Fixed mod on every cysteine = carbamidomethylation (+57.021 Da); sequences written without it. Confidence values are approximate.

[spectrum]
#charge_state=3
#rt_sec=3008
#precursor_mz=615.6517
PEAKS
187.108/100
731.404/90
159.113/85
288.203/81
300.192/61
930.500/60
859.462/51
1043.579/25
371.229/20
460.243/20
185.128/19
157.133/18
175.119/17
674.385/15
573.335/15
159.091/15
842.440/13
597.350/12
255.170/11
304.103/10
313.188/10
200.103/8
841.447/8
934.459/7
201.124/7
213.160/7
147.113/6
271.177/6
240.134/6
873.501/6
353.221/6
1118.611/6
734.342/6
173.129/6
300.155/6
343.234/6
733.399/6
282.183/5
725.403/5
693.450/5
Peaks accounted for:
175.119 → y1 +R
288.203 → y2 +L
597.350 → y5 +HTA
725.403 → y6 +Q
734.342 → b6
934.459 → b8 +LS
271.177 → y2-NH3
159.091 → immonium W
Candidate: ARVDEYLSWQHTALR - 90%
Elemental formula: C82H125N25O24 | Theoretical neutral mass: 1843.9329 Da | Matched intensity: 17% | Order not fixed by the main ion series: A1-Y6, L7-S8, H11-A13

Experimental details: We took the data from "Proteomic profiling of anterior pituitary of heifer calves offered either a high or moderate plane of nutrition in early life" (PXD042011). Material from Bos taurus was analysed. Sample details: material: anterior pituitary; time: 21 weeks of age. The digest was prepared with trypsin. Instrument used: Q Exactive HF. Fragmentation used: HCD.